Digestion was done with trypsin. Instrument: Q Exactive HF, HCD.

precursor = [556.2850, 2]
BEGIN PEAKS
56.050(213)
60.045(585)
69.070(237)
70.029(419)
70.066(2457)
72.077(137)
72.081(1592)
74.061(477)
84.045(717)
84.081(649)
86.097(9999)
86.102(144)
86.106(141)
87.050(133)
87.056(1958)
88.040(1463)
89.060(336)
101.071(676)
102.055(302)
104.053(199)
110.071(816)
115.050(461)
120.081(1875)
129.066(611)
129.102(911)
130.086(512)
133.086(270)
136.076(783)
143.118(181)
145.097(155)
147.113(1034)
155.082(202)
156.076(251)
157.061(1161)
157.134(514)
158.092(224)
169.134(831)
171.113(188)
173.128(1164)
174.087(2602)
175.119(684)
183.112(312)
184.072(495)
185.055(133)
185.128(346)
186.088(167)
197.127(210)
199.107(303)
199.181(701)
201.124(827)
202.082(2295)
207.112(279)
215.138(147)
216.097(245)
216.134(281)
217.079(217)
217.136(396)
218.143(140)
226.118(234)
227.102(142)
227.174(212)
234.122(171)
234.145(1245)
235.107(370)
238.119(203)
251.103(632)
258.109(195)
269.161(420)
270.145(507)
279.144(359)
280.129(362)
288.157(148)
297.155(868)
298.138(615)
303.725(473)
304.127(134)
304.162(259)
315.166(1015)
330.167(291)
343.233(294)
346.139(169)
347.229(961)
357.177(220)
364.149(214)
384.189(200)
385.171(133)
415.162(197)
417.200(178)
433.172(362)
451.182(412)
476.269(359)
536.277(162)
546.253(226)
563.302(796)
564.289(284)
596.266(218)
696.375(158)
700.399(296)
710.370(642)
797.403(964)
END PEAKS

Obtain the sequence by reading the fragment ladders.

Since the precursor at m/z 556.2850 has charge 2+, its neutral mass is 1110.555 Da.

y series read C-terminus first; origin at water plus a proton (19.018):
y1 147.113: +128.095 = K
y2 234.145: +87.032 = S
y3 347.229: +113.084 = L/I
y4 476.269: +129.040 = E
y5 563.302: +87.033 = S
y6 710.370: +147.068 = F
y7 797.403: +87.033 = S
What remains between the final y ion and the whole peptide (MH+)? 314.16 = perhaps K + W (order unknown)

With a proton (1.007) as the starting point, the b ladder from the N-terminus reads:
b2 202.082: +201.075 = perhaps N + S (order unknown)
b3 315.166: +113.084 = L/I

From these steps alone: [gap 201.075]LSFSELSK. Mass does not tell L from I, so L stands for either.

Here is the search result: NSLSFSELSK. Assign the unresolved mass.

201.075 = NS (calculated 201.075)
The whole peptide comes to 1110.556 Da, against 1110.555 measured.

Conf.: 99%
Peak labels: y1 (147.113), y2 (234.145), y3 (347.229), y4 (476.269), y5 (563.302), y6 (710.370), y7 (797.403), b2 (202.082), b3 (315.166), y1-H2O (129.102), y1-NH3 (130.086), y2-H2O (216.134), b2-H2O (184.072), b2-NH3 (185.055), b3-H2O (297.155), b3-NH3 (298.138), b4-H2O (384.189), b4-NH3 (385.171), a1 (87.056), a2 (174.087), internal-SL-CO (173.128), internal-SL-H2O (183.112), internal-SL (201.124), internal-SF-CO (207.112), internal-SF (235.107), internal-SLS-H2O (270.145), internal-SLS (288.157), internal-SEL (330.167), internal-FSE-H2O (346.139), internal-FSE (364.149), internal-SELS (417.200), internal-SFSE (451.182), immonium S (60.045), immonium E-H2O (84.045), immonium K-NH3 (84.081), immonium L/I (86.097), immonium E (102.055), immonium F (120.081)